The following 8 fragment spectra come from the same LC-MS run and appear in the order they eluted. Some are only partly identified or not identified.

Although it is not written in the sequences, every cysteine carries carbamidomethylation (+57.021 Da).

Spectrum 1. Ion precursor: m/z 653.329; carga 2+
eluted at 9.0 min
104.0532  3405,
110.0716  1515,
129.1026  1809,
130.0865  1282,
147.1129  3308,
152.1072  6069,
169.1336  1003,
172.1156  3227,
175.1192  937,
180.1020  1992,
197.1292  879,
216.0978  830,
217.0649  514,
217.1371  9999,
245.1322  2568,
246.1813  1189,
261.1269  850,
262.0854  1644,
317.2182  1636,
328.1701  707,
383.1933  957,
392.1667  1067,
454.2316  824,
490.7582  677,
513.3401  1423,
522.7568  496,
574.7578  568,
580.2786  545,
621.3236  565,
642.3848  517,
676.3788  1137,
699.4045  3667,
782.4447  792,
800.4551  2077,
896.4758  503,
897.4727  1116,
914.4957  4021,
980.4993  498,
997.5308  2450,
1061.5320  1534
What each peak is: no assignments
Peptide call: unassigned

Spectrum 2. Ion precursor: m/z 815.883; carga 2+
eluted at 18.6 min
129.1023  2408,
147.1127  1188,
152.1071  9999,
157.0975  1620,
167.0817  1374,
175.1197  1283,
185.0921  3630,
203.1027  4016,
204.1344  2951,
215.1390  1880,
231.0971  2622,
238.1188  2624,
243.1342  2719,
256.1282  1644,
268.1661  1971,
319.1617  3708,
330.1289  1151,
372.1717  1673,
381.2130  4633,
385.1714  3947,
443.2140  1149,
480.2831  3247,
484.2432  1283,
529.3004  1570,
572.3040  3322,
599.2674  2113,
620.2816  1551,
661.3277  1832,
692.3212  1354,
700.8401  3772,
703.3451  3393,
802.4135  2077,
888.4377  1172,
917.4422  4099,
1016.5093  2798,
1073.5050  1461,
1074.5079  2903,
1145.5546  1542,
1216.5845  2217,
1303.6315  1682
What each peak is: no assignments
Peptide call: no reliable match

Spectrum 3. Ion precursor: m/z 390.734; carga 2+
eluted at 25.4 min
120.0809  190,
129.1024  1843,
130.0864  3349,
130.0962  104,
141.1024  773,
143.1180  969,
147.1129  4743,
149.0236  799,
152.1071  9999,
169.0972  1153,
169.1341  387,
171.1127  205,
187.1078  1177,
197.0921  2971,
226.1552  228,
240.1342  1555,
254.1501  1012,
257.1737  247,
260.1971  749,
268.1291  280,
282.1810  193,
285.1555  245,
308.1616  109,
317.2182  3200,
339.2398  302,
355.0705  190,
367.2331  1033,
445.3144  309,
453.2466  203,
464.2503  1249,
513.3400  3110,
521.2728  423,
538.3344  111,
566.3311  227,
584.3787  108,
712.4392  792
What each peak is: no assignments
Peptide call: unknown

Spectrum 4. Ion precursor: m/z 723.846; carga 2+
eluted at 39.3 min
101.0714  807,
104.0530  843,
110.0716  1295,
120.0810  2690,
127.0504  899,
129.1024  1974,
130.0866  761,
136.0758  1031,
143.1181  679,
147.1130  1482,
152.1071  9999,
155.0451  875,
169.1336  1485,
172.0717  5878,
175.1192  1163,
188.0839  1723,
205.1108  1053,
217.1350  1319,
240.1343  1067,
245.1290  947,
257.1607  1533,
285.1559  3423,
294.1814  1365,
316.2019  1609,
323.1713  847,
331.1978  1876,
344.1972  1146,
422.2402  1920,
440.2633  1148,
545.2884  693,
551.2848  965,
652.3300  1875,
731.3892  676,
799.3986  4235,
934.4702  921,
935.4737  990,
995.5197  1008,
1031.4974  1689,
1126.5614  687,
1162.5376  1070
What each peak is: no assignments
Peptide call: not identified

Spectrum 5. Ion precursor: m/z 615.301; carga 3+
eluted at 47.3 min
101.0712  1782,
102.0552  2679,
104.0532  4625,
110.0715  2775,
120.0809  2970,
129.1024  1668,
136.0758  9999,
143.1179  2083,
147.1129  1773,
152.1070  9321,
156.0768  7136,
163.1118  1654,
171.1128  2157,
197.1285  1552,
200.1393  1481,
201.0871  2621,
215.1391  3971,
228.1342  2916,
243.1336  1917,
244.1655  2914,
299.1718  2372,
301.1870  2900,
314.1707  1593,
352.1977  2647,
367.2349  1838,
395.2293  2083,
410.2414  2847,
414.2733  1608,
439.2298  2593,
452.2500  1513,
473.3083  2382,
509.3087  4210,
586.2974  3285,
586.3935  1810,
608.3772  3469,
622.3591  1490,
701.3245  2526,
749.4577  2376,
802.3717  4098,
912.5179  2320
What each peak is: no assignments
Peptide call: unknown

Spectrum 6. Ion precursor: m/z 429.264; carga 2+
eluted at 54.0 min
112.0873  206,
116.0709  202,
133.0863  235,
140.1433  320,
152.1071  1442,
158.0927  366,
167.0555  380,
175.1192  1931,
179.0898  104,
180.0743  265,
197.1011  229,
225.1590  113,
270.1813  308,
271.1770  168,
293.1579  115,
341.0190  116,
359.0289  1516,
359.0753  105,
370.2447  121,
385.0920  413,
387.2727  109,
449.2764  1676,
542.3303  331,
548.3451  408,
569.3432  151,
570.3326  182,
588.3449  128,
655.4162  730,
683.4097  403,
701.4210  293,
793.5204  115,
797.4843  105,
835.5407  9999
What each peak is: y1 175.1192; y3 387.2727; b6 570.3326; b7 683.4097; y1-NH3 158.0927; y2-NH3 271.1770; y3-NH3 370.2447; a6 542.3303; a7 655.4162; imm. R-NH3 112.0873
Peptide call: GGEKVVLR
Confidence in the match: 55%
Next best: none of these, 45%

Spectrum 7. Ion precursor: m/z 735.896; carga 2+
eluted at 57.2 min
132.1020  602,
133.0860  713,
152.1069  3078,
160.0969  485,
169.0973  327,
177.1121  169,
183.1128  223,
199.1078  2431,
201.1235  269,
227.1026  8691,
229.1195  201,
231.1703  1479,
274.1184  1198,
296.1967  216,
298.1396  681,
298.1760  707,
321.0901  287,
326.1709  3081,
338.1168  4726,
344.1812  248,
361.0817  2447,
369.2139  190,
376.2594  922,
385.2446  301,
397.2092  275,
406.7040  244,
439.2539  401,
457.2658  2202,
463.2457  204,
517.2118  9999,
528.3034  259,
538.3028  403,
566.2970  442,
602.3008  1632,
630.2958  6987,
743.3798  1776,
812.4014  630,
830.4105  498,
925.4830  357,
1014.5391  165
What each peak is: no assignments
Peptide call: no confident match

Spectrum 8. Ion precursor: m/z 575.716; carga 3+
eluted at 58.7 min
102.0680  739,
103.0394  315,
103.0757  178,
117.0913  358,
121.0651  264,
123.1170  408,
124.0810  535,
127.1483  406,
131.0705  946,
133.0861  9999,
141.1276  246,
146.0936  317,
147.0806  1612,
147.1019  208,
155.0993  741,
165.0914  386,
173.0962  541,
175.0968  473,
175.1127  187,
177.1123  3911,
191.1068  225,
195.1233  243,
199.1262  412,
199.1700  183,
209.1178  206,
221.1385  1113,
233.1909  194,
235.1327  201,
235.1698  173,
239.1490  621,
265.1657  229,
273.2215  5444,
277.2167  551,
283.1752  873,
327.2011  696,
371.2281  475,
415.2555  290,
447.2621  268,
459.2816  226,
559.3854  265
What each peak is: no assignments
Peptide call: none found

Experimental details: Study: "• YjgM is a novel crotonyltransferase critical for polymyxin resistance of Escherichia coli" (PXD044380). The sample under study is from Escherichia coli. The study asks whether lysine crotonylation occurs in Escherichia coli and how the crotonyltransferase YjgM affects polymyxin resistance through crotonylation of PmrA. Crotonylated peptides were enriched from whole-cell protein digests and analysed by LC-MS/MS. Only one wild-type run is deposited here. Whole-cell protein digested with trypsin; crotonyl-lysine peptides enriched with anti-crotonyl resin; nanoLC on a 15 cm C18 column with a 40 min gradient; NSI Q Exactive Plus MS/MS. Conditions of this sample: material: whole-cell protein; genotype: wild type; extract: crotonyl-lysine peptide enrichment. The enzyme used for digestion was trypsin. Fragmentation | HCD.